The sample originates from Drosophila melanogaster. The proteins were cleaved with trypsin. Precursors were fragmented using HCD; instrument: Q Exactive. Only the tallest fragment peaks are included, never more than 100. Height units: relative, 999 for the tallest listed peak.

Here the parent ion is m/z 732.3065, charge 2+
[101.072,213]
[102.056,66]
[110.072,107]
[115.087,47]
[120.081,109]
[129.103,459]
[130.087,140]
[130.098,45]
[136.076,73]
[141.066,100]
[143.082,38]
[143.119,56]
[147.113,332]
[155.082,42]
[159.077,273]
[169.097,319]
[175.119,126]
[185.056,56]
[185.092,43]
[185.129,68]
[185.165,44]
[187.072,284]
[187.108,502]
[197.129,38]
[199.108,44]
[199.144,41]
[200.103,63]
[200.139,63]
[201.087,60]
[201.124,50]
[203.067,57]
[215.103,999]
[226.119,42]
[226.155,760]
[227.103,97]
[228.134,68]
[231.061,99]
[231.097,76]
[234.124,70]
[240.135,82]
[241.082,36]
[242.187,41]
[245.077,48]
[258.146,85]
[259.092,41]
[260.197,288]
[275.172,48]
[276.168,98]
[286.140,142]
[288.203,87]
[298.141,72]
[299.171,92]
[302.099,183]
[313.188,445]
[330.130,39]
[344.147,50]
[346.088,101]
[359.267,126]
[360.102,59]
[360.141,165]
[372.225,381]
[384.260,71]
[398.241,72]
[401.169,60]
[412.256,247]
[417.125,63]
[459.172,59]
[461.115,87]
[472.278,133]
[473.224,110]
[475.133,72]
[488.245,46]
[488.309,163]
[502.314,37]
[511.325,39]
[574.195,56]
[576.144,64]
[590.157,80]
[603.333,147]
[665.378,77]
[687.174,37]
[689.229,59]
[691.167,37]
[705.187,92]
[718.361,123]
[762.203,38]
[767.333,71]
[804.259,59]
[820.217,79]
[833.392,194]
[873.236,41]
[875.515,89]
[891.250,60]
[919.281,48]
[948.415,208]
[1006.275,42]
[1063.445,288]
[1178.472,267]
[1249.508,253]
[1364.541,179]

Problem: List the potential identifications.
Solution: VDADDDDDDEVIK, almost certain, 99%

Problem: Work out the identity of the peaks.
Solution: 215.103 -> b(2), 187.108 -> a(2), 129.103 -> y(1)-H2O, 147.113 -> y(1), 260.197 -> y(2), 1063.445 -> y(9), 1178.472 -> y(10), 1249.508 -> y(11), 948.415 -> y(8), 833.392 -> y(7), 302.099 -> internal DAD, 1364.541 -> y(12), 488.309 -> y(4), 603.333 -> y(5), 286.140 -> b(3), 130.087 -> y(1)-NH3, 359.267 -> y(3), 718.361 -> y(6), 346.088 -> internal DDD, 461.115 -> internal DDDD, 258.146 -> a(3), 475.133 -> internal DDDE, 102.056 -> imm(E), 417.125 -> internal DADD, 401.169 -> b(4), 360.102 -> internal DDE, 459.172 -> internal DDEV, 344.147 -> internal DEV, 242.187 -> y(2)-H2O

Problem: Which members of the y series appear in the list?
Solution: y1, y2, y3, y4, y5, y6, y7, y8, y9, y10, y11 and y12.

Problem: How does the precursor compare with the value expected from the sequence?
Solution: Expected m/z 732.3046; deviation +2.5 ppm.